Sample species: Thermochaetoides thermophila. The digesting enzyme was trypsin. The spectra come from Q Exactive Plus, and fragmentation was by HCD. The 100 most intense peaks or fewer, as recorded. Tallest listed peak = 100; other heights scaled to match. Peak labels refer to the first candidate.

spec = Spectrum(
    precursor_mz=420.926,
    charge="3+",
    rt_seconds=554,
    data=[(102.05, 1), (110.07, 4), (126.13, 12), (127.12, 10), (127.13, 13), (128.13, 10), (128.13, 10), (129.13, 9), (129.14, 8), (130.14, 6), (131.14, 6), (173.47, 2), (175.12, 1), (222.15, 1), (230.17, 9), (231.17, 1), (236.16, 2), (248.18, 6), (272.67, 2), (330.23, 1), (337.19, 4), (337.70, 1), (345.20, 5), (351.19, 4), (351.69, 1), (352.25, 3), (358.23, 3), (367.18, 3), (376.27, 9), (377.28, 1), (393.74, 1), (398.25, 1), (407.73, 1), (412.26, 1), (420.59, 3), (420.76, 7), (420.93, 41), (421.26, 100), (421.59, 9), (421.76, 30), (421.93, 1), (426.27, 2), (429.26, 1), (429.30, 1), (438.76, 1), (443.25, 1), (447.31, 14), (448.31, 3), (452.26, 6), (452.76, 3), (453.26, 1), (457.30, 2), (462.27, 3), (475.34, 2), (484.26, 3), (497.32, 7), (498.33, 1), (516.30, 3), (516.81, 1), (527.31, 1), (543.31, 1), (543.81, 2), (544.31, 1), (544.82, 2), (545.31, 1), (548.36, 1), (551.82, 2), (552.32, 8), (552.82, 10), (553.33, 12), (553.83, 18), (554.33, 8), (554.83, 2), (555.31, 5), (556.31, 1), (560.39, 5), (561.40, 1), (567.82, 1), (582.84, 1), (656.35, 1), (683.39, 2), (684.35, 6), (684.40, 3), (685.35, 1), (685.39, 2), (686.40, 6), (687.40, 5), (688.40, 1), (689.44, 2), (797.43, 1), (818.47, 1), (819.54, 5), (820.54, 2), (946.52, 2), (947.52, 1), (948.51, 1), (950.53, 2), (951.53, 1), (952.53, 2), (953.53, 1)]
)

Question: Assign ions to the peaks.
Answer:
420.93	parent+++
447.31	y2
127.13	tag reporter
126.13	tag reporter
128.13	tag reporter
128.13	tag reporter
127.12	tag reporter
376.27	y1
129.13	tag reporter
230.17	tag ion
129.14	tag reporter
130.14	tag reporter
131.14	tag reporter
684.35	b4-NH3
560.39	y3
555.31	b3-NH3
351.19	b4++
448.31	y2 M+1
426.27	b2-NH3
689.44	y4
561.40	y3 M+1
377.28	y1 M+1
351.69	b4++ M+1
797.43	b5-NH3
222.15	b2++
685.35	b4-NH3 M+1
556.31	b3-NH3 M+1
443.25	b6++
102.05	imm(E)
407.73	b5++
429.30	y2-H2O
231.17	tag ion M+1

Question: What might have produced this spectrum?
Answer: [TMT6plex]-GREELAK[TMT6plex] (confidence 99%)

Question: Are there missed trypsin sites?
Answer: The missed-cleavage count is 1, with no cut after R2.

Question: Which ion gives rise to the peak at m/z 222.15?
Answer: m/z 222.15 corresponds to b2++, i.e. the first 2 residues (GR), charge 2+.

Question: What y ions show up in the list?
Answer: y1, y2, y3 and y4.